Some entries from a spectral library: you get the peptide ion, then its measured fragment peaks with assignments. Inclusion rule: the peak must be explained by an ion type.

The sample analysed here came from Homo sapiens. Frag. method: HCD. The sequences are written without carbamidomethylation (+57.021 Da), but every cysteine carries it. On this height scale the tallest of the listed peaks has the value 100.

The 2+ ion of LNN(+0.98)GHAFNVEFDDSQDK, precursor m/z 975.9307
110.0714 / 25 <imm H>
120.0810 / 23 <imm F>
129.1026 / 51 <y1-H2O+>
130.0866 / 30 <y1-NH3+>
147.1134 / 52 <y1+>
195.0884 / 28 <internal-GH>
209.1035 / 23 <internal-HA>
216.0981 / 23 <internal-SQ>
228.1345 / 20 <b2+>
262.1188 / 14 <internal-FN>
262.1403 / 83 <y2+>
266.1253 / 19 <internal-GHA>
310.1159 / 25 <internal-N(+0.98)GH>
313.1139 / 15 <internal-DSQ-H2O>
331.1249 / 22 <internal-DSQ>
372.1866 / 15 <y3-H2O+>
373.1727 / 35 <y3-NH3+>
381.1526 / 31 <internal-N(+0.98)GHA>
390.1974 / 21 <y3+>
477.2310 / 100 <y4+>
509.2505 / 33 <a5+>
520.2148 / 24 <b5-NH3+>
537.2448 / 31 <b5+>
580.2856 / 46 <a6+>
591.2475 / 20 <b6-NH3+>
592.2581 / 58 <y5+>
608.2789 / 46 <b6+>
707.2830 / 41 <y6+>
755.3475 / 26 <b7+>
776.3319 / 19 <y13++>
804.8486 / 25 <y14++>
854.3525 / 49 <y7+>
983.3950 / 39 <y8+>
Certainty: 99%

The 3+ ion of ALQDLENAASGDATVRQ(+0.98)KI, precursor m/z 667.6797
157.1334 / 82 <a2+>
173.1284 / 7 <internal-TV-CO>
185.1283 / 33 <b2+>
186.0870 / 4 <internal-NA>
201.1231 / 8 <internal-TV>
229.1169 / 6 <internal-DL>
242.1500 / 7 <internal-LQ>
243.1325 / 6 <internal-LE>
244.0925 / 28 <internal-QD>
260.1965 / 17 <y2+>
297.1187 / 5 <internal-ENA-H2O>
313.1865 / 8 <b3+>
315.1291 / 6 <internal-ENA>
340.1492 / 11 <internal-DLE-H2O>
357.1765 / 18 <internal-LQD>
358.1592 / 4 <internal-DLE>
408.7498 / 7 <y7++>
428.2133 / 18 <b4+>
494.7754 / 6 <y9++>
538.2906 / 18 <y10++>
545.3393 / 8 <y4+>
573.8087 / 27 <y11++>
609.3272 / 24 <y12++>
644.4133 / 6 <y5+>
657.8362 / 8 <y13-NH3++>
721.8630 / 15 <y14-H2O++>
730.8689 / 52 <y14++>
745.4574 / 9 <y6+>
787.4113 / 50 <y15++>
816.4974 / 25 <y7+>
835.9139 / 8 <y16-H2O++>
836.4155 / 10 <y16-NH3++>
844.9246 / 100 <y16++>
899.9500 / 19 <y17-H2O++>
900.4432 / 64 <y17-NH3++>
908.9542 / 53 <y17++>
931.5219 / 7 <y8+>
988.5413 / 24 <y9+>
1057.5526 / 4 <y10-H2O+>
1075.5730 / 41 <y10+>
1146.6107 / 28 <y11+>
1217.6476 / 12 <y12+>
1331.6915 / 9 <y13+>
Certainty: 99%

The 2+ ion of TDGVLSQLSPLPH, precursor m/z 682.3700
156.0794 / 8 <y1+>
217.0836 / 34 <b2+>
235.1220 / 53 <y2-H2O+>
253.1322 / 100 <y2+>
274.1063 / 55 <b3+>
463.2701 / 18 <y4+>
550.3017 / 11 <y5+>
773.4391 / 9 <y7-H2O+>
878.4783 / 18 <y8+>
Certainty: 99%

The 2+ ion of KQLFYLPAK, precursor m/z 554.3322
120.0808 / 17 <imm F>
129.1023 / 79 <y1-H2O+>
130.0864 / 13 <y1-NH3+>
136.0757 / 28 <imm Y>
147.1128 / 32 <y1+>
169.0969 / 8 <internal-PA>
200.1394 / 4 <y2-H2O+>
218.1499 / 23 <y2+>
239.1504 / 15 <b2-H2O+>
240.1338 / 19 <b2-NH3+>
257.1609 / 7 <b2+>
261.1599 / 7 <internal-LF>
297.1920 / 9 <y3-H2O+>
311.1390 / 5 <internal-FY>
315.2024 / 100 <y3+>
352.2339 / 5 <b3-H2O+>
353.2184 / 5 <b3-NH3+>
370.2458 / 8 <b3+>
389.2178 / 5 <internal-QLF>
424.2225 / 15 <internal-LFY>
428.2871 / 15 <y4+>
481.2834 / 9 <b8++>
537.3100 / 8 <internal-LFYL>
545.8192 / 14 <prec-NH3++>
552.2809 / 6 <internal-QLFY>
591.3510 / 12 <y5+>
663.3545 / 5 <b5-NH3+>
680.3745 / 15 <b5+>
738.4172 / 24 <y6+>
793.4602 / 25 <b6+>
851.5019 / 42 <y7+>
961.5496 / 8 <b8+>
962.5376 / 13 <y8-NH3+>
979.5629 / 23 <y8+>
Certainty: 99%

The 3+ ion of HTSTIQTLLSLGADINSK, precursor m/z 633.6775
110.0716 / 11 <imm H>
129.1024 / 15 <y1-H2O+>
130.0862 / 7 <y1-NH3+>
147.1123 / 6 <y1+>
173.1281 / 28 <internal-LS-CO>
201.1237 / 11 <internal-LS>
216.1354 / 5 <y2-H2O+>
239.1133 / 6 <b2+>
348.1891 / 25 <y3+>
376.1898 / 52 <b7-H2O++>
385.1932 / 7 <b7++>
432.7333 / 38 <b8-H2O++>
461.2706 / 29 <y4+>
522.2678 / 13 <b5-H2O+>
540.2843 / 13 <b5+>
576.2979 / 10 <y5+>
647.3322 / 14 <y6+>
668.3370 / 11 <b6+>
704.3569 / 100 <y7+>
751.3718 / 52 <b7-H2O+>
769.3854 / 40 <b7+>
817.4438 / 11 <y8+>
882.4673 / 26 <b8+>
904.4683 / 31 <y9+>
1064.5769 / 13 <b10-H2O+>
Certainty: 99%

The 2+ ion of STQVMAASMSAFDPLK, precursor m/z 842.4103
129.1024 / 9 <y1-H2O+>
130.0872 / 6 <y1-NH3+>
147.1142 / 13 <y1+>
171.0780 / 37 <b2-H2O+>
200.1404 / 11 <internal-QV-CO>
228.1363 / 12 <internal-QV>
260.2007 / 11 <y2+>
299.1369 / 49 <b3-H2O+>
317.1476 / 65 <b3+>
357.2514 / 89 <y3+>
388.2198 / 11 <a4+>
416.2165 / 56 <b4+>
472.2786 / 12 <y4+>
619.3470 / 13 <y5+>
690.3835 / 13 <y6+>
777.4173 / 52 <y7+>
908.4599 / 43 <y8+>
995.4837 / 94 <y9+>
1066.5149 / 85 <y10+>
1137.5636 / 100 <y11+>
1268.6118 / 92 <y12+>
1367.6914 / 20 <y13+>
Certainty: 99%